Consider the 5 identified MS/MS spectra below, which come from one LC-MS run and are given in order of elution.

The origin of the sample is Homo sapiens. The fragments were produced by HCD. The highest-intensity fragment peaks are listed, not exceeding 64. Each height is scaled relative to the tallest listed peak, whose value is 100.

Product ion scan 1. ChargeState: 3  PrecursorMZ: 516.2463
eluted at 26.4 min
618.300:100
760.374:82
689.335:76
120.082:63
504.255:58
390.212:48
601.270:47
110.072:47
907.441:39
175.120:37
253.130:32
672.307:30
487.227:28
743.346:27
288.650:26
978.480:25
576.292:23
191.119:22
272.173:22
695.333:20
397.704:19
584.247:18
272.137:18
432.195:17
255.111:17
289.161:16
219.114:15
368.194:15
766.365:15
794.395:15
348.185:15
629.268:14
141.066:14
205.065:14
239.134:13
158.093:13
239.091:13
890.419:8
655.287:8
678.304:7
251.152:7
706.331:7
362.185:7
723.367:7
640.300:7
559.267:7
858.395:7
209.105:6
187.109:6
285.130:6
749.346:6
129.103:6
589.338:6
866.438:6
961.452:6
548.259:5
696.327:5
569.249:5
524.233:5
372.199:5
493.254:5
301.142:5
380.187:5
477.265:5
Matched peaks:
ion	m/z
y1 +R	175.12
y2 +N	289.16
y3 +T	390.21
y4 +N	504.26
y5 +N	618.30
y6 +A	689.34
y7 +A	760.37
y8 +F	907.44
y9 +A	978.48
b2 +M[+15.9949]G	205.07
b4 +NL	432.20
b5 +H	569.25
b5(2+)	285.13
b8 +AFA	858.40
y1-NH3	158.09
y2-NH3	272.14
y3-H2O	372.20
y4-NH3	487.23
y5-NH3	601.27
y5-NH3(2+)	301.14
y6-NH3	672.31
y7-NH3	743.35
y8-NH3	890.42
y9-NH3	961.45
b2-CH4SO	141.07
b3-CH4SO	255.11
b4-CH4SO	368.19
b6-CH4SO	576.29
b8-CH4SO	794.40
int(AF-CO)	191.12
int(HA)	209.11
int(AF)	219.11
int(LH)	251.15
Imm-H	110.07
Imm-F	120.08
Leading candidate: M[+15.9949]GNLHAFAANNTNR - confident
Mods: oxidation on M1 | Molecular formula: C63H99N23O21S | Explained intensity: 75%

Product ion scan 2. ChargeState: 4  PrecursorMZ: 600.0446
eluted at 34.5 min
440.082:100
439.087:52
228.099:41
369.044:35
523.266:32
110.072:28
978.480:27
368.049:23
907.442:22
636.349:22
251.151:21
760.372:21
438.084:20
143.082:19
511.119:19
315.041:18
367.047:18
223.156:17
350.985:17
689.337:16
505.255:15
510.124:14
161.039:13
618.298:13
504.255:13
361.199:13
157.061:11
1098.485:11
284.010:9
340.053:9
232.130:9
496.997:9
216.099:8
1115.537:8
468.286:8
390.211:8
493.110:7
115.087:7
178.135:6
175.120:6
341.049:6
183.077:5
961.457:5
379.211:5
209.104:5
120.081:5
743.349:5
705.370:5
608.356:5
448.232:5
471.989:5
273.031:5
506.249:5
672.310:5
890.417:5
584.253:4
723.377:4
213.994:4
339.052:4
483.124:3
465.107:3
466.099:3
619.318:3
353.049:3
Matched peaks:
ion	m/z
y1 +R	175.12
y3 +TN	390.21
y4 +N	504.26
y5 +N	618.30
y6 +A	689.34
y7 +A	760.37
y8 +F	907.44
y9 +A	978.48
y10 +H	1115.54
y12(3+) +NL	448.23
b2 +HI	251.15
b3 +Q	379.21
b5 +SG	523.27
b6 +L	636.35
b7 +S	723.38
y6-NH3	672.31
y7-NH3	743.35
y9-NH3	961.46
b3-H2O	361.20
b5-H2O	505.26
b6-NH3	619.32
b7-H2O	705.37
a2	223.16
a6	608.36
Imm-H	110.07
Imm-F	120.08
Leading candidate: HIQSGLSQM[+15.9949]GNLHAFAANNTNR - confident
Mods: oxidation on M9 | Molecular formula: C99H157N35O33S | Explained intensity: 38%

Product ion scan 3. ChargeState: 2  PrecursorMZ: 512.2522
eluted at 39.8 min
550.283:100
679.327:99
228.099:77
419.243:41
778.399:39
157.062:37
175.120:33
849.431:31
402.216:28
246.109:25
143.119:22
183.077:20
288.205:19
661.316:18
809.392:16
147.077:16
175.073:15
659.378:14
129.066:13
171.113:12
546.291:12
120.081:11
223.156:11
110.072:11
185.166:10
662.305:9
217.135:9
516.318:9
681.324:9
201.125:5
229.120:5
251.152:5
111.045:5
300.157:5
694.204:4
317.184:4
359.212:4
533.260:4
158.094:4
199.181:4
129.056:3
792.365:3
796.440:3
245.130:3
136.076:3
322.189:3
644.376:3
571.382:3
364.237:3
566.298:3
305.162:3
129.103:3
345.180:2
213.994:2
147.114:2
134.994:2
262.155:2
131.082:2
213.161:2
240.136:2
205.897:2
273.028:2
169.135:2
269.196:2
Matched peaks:
ion	m/z
y1 +R	175.12
y2 +F	322.19
y3 +P	419.24
y4 +M	550.28
y5 +E	679.33
y6 +V	778.40
y7 +A	849.43
b2 +SS	175.07
b3 +A	246.11
b4 +V	345.18
y1-NH3	158.09
y2-NH3	305.16
y3-NH3	402.22
y4-NH3	533.26
y5-H2O	661.32
y5-NH3	662.31
b2-H2O	157.06
b3-H2O	228.10
a2	147.08
a4	317.18
int(AV-CO)	143.12
int(AV)	171.11
int(VE-CO)	201.13
int(PF-CO)	217.14
int(VE)	229.12
int(PF)	245.13
int(AVE)	300.16
Imm-F	120.08
Leading candidate: SSAVEMPFR - confident
Mods: none | Molecular formula: C44H70N12O14S | Explained intensity: 75%

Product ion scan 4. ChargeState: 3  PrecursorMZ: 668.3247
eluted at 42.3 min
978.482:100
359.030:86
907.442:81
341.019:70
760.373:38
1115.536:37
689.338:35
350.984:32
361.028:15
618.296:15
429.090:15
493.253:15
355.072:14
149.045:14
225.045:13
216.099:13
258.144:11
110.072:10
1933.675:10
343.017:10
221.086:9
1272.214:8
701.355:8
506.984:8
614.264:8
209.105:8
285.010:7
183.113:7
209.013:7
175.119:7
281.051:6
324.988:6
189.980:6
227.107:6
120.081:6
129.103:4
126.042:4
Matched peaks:
ion	m/z
y1 +R	175.12
y5	618.30
y6 +A	689.34
y7 +A	760.37
y8 +F	907.44
y9 +A	978.48
y10 +H	1115.54
b3 +SGL	258.14
int(HA)	209.11
int(SQ)	216.10
Imm-H	110.07
Imm-F	120.08
Leading candidate: SGLSQMGNLHAFAANNTNR - probable
Mods: none | Molecular formula: C82H131N29O28S | Explained intensity: 48%

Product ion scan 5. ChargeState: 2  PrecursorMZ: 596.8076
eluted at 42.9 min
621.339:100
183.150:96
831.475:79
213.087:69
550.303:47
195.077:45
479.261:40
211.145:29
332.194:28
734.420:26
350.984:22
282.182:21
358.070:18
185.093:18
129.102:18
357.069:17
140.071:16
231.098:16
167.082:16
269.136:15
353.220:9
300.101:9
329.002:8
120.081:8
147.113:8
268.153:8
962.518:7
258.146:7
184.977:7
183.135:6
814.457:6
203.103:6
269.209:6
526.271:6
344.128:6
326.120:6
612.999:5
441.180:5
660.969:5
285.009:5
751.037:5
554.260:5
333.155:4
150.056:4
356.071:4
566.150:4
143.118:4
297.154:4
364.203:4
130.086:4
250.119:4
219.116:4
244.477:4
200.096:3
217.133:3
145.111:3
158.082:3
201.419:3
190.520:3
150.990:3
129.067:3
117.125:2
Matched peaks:
ion	m/z
y1 +K	147.11
y3 +GQ	332.19
y4 +F	479.26
y5 +A	550.30
y6 +A	621.34
y7 +I	734.42
y8 +P	831.48
y9 +M	962.52
b2 +ET	231.10
y1-H2O	129.10
y1-NH3	130.09
y2-NH3	258.15
y8-NH3	814.46
b2-H2O	213.09
b3-H2O	344.13
b4-H2O	441.18
b5-H2O	554.26
a2	203.10
int(PI-CO)	183.15
int(PI)	211.15
int(AF)	219.12
int(PIA)	282.18
int(FGQ)	333.16
int(PIAA)	353.22
Imm-F	120.08
Leading candidate: ETMPIAAFGQK - confident
Mods: none | Molecular formula: C53H85N13O16S | Explained intensity: 68%